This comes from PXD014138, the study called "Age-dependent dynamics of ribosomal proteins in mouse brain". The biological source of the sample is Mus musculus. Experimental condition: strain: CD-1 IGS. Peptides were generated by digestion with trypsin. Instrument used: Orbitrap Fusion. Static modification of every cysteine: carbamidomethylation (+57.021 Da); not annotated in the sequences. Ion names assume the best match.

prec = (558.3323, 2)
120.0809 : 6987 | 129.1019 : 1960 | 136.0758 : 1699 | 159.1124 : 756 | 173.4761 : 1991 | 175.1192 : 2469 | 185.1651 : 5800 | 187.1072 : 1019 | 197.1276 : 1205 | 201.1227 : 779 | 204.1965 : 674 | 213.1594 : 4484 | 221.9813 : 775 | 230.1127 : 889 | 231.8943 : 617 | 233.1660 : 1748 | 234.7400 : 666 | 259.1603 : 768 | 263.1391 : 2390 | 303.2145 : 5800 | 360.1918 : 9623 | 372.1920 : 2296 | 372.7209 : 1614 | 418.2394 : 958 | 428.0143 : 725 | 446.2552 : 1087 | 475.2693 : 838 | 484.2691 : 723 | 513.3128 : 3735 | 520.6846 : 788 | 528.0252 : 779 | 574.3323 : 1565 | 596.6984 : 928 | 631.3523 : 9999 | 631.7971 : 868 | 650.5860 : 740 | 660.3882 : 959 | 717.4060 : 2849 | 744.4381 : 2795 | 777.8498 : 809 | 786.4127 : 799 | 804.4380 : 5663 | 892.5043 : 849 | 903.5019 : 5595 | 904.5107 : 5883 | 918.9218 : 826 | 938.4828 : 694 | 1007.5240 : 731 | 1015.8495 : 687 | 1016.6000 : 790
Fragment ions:
175.1192: y1+ +R
513.3128: y5+
660.3882: y6+ +F
717.4060: y7+ +G
804.4380: y8+ +S
903.5019: y9+ +V
1016.6000: y10+ +L
213.1594: b2+ +VL
786.4127: y8-H2O+
185.1651: a2+
120.0809: Imm-F
904.5107: y9+ 13C
Candidate: VLVSGFPAGLR (prob. 0.99)
Molecular formula: C52H86N14O13; Calculated monoisotopic mass: 1114.6499 Da; Cleavages seen: 7 of 10; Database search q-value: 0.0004; From protein: Interferon-induced 35 kDa protein homolog (Ifi35, Q9D8C4); Location: 135-145; Protein's organism: Mus musculus; Order not fixed by the main ion series: P7-L10